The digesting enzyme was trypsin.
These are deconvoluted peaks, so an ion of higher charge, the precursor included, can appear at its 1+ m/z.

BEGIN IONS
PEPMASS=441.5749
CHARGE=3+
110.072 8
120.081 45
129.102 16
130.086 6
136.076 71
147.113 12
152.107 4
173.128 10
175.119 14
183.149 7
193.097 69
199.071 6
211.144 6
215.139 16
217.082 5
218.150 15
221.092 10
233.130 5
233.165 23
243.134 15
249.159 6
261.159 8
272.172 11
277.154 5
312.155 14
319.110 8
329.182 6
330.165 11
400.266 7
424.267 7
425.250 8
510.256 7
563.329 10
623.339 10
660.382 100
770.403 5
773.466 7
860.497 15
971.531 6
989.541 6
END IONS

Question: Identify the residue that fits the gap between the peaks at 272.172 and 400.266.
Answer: The distance between the peaks is 128.094, which fits the residue mass of lysine (K), 128.095.

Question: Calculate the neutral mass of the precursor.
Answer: Neutral mass = 3 × (m/z − 1.00728) = 1321.703 Da.

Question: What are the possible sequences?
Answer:
1) GYLESLPYKPR: 99%

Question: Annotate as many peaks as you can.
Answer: y1+ 175.12 | y2+ 272.17 | y3+ 400.27 | y4+ 563.33 | y5+ 660.38 | y6+ 773.47 | y7+ 860.50 | y8+ 989.54 | b2+ 221.09 | y8-H2O+ 971.53 | a2+ 193.10 | int(LP-CO) 183.15 | int(ES-H2O) 199.07 | int(LP) 211.14 | int(LE-CO) 215.14 | int(ES) 217.08 | int(LE) 243.13 | int(YL-CO) 249.16 | int(YL) 277.15 | int(LES-H2O) 312.16 | int(LES) 330.17 | Y immonium 136.08

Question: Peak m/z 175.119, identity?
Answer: The peak at m/z 175.119 comes from y1+, that is, the last residue (R), charge 1+.

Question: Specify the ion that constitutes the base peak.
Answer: Ion: y5+. m/z: 660.382. Corresponds to the last 5 residues (PYKPR), charge 1+.

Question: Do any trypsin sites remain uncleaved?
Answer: It has none.

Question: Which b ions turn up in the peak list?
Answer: b2.